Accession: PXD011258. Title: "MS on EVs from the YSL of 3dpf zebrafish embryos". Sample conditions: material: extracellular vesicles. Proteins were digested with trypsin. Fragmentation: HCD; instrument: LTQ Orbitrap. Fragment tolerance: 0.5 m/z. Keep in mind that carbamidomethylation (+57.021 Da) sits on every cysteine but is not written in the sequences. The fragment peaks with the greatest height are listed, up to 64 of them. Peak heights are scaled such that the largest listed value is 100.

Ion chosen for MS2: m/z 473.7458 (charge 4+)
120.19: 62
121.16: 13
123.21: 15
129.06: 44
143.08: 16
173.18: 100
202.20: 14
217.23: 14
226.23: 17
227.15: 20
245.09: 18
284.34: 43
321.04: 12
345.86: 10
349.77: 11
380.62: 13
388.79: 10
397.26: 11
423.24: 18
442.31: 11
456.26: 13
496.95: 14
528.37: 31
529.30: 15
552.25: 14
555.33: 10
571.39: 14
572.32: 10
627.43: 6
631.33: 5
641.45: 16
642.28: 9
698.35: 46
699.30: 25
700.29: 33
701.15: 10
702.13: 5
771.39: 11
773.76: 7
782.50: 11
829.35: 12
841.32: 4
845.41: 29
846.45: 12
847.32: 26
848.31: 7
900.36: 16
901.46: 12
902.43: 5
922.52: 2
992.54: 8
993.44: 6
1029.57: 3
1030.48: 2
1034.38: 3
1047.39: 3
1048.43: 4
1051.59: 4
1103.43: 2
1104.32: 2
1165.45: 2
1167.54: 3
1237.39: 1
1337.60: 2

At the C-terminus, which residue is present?
Lysine, symbol K.

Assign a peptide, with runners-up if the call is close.
1. SIKPETDEFFGLMLHK [0.99]

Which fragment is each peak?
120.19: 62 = imm. F
121.16: 13 = ?
123.21: 15 = ?
129.06: 44 = y1-H2O+
143.08: 16 = ?
173.18: 100 = a2+
202.20: 14 = ?
217.23: 14 = ?
226.23: 17 = ?
227.15: 20 = ?
245.09: 18 = ?
284.34: 43 = y2+
321.04: 12 = ?
345.86: 10 = ?
349.77: 11 = y6++
380.62: 13 = ?
388.79: 10 = ?
397.26: 11 = y3+
423.24: 18 = y7++
442.31: 11 = ?
456.26: 13 = ?
496.95: 14 = y8++
528.37: 31 = y4+
529.30: 15 = y4+ isotope
552.25: 14 = y9-H2O++
555.33: 10 = b5+
571.39: 14 = ?
572.32: 10 = ?
627.43: 6 = ?
631.33: 5 = ?
641.45: 16 = y5+
642.28: 9 = ?
698.35: 46 = y6+
699.30: 25 = y6+ isotope
700.29: 33 = ?
701.15: 10 = ?
702.13: 5 = ?
771.39: 11 = b7+
773.76: 7 = ?
782.50: 11 = y13++
829.35: 12 = ?
841.32: 4 = ?
845.41: 29 = y7+
846.45: 12 = ?
847.32: 26 = ?
848.31: 7 = ?
900.36: 16 = b8+
901.46: 12 = b8+ isotope
902.43: 5 = ?
922.52: 2 = ?
992.54: 8 = y8+
993.44: 6 = y8+ isotope
1029.57: 3 = b9-H2O+
1030.48: 2 = ?
1034.38: 3 = ?
1047.39: 3 = b9+
1048.43: 4 = ?
1051.59: 4 = ?
1103.43: 2 = ?
1104.32: 2 = ?
1165.45: 2 = ?
1167.54: 3 = ?
1237.39: 1 = ?
1337.60: 2 = y11+

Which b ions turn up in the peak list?
b5, b7, b8 and b9.

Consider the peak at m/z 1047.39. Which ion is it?
It is b9+ at m/z 1047.39: the first 9 residues (SIKPETDEF), charge 1+.

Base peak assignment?
Assignment for m/z 173.18: a2+, i.e. the first 2 residues (SI), charge 1+, minus CO.

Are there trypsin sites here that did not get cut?
No, none.